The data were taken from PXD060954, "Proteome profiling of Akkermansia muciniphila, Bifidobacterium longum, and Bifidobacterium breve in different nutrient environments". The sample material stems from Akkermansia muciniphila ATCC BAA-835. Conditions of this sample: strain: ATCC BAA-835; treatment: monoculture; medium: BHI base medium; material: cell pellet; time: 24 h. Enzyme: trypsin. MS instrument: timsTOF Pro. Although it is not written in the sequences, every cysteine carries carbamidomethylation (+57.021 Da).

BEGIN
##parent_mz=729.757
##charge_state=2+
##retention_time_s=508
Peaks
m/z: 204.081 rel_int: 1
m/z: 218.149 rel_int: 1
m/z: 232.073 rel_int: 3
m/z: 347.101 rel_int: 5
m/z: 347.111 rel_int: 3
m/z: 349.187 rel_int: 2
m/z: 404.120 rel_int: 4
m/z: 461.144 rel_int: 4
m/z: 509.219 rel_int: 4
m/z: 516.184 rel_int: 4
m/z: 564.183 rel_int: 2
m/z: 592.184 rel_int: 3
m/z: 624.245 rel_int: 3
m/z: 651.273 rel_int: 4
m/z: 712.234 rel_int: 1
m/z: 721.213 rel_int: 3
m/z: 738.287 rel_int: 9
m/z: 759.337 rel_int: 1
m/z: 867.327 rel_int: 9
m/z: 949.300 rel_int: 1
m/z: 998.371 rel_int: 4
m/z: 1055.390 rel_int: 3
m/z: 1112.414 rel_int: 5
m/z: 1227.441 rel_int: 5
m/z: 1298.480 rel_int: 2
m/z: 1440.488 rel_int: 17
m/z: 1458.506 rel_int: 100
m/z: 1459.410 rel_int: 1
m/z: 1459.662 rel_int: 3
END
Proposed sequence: CADGGMENDCMAK, very strong, 99%
Mods: only the fixed ones; Molecular formula: C53H87N17O23S4; Share of listed intensity explained: 81%; Backbone bonds with an ion: 11 of 12; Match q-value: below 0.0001; Protein match: DUF177 domain-containing protein (Amuc_0267, B2UMG1); Residues: 115-127; Precursor neutral mass: 1457.499 Da; Residues whose order the peaks leave open: A12-K13
Annotation: a2 (204.081) | y2 (218.149) | b2 (232.073) | b3 (347.101) | y3 (349.187) | b4 (404.120) | b5 (461.144) | y4 (509.219) | b6 (592.184) | y5 (624.245) | y6 (738.287) | y7 (867.327) | y8 (998.371) | y9 (1055.390) | y10 (1112.414) | y11 (1227.441) | y12 (1298.480) | precursor (1458.506)